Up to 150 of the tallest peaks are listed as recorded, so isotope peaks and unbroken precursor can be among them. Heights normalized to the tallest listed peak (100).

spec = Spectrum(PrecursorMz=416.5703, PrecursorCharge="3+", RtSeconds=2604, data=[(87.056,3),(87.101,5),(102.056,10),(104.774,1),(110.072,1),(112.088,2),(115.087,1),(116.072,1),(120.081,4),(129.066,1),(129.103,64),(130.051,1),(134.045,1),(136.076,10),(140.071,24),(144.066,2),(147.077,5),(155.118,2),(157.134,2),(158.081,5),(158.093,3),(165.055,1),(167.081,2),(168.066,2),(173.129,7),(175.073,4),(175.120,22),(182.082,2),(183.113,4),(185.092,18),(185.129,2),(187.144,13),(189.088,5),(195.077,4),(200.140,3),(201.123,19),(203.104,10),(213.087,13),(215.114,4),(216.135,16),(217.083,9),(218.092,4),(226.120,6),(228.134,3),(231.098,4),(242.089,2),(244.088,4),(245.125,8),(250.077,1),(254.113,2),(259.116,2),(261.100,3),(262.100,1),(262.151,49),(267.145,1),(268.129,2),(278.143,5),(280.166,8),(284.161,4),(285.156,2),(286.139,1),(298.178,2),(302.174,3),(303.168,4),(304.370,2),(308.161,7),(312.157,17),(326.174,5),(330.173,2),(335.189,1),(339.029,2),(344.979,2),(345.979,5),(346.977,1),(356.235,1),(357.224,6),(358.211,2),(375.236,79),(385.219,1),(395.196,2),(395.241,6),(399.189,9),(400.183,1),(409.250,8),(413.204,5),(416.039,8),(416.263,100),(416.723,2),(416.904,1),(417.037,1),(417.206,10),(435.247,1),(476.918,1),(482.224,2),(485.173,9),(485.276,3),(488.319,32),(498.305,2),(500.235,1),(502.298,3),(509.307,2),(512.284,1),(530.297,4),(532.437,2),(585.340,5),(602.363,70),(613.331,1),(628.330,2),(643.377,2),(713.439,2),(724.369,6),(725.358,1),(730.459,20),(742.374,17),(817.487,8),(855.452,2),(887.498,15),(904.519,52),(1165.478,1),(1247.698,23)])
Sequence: ETISSKNIISR - 99%
Mods: none; Molecular formula: C52H94N16O19; Precursor error: +0.8 ppm; Matched intensity: 55%; Bonds covered: 9 of 10; Protein match: Protein SPT2 homolog (SPTY2D1, Q68D10); Protein positions: 540-550; Protein's organism: Homo sapiens; Neutral mass: 1246.689 Da
Fragment matches:
87.056  imm N
102.056  a1
112.088  imm R-NH3
147.077  internal-SS-CO
158.093  y1-NH3
173.129  internal-IS-CO
175.073  internal-SS
175.120  y1
183.113  internal-IS-H2O
200.140  internal-NI-CO
201.123  internal-IS
203.104  a2
213.087  b2-H2O
216.135  internal-SK
228.134  internal-NI
231.098  b2
245.125  y2-NH3
262.151  y2
284.161  internal-TIS-H2O
285.156  internal-SSK-H2O
302.174  internal-TIS
303.168  internal-SSK
326.174  b3-H2O
357.224  y3-H2O
358.211  y3-NH3
375.236  y3
409.250  y7++
413.204  b4-H2O
488.319  y4
500.235  b5-H2O
509.307  y9++
585.340  y5-NH3
602.363  y5
628.330  b6-H2O
730.459  y6
742.374  b7-H2O
817.487  y7
855.452  b8-H2O
887.498  y8-NH3
904.519  y8
1247.698  precursor

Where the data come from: The specimen is from Homo sapiens. The sample: extract: MHC class I immunoprecipitated peptides. Protease treatment was omitted before the peptides were measured. Mass spectrometer used: orbitrap.